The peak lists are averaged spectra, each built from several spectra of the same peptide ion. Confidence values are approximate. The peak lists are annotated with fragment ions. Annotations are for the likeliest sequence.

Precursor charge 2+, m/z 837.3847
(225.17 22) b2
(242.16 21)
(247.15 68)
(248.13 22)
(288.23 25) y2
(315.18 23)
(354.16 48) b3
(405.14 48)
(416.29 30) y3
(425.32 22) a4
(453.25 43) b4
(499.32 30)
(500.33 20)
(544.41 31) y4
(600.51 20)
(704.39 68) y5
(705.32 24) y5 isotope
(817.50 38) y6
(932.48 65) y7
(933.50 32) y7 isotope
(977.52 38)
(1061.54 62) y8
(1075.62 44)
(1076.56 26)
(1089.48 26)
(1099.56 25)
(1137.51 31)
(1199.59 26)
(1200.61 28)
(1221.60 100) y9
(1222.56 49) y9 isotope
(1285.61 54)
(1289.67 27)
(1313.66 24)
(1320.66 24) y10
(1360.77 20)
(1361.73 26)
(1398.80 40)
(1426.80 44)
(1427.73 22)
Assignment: Q(pyro)LEVC(cam)EDIC(cam)QQIR, probability 99%
Order taken from the database: Q1-L2, I12-R13

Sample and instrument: The sample under study is from Escherichia coli. Note that fragmentation was by HCD. Fragments were measured at unit resolution, so match them within 0.5 m/z.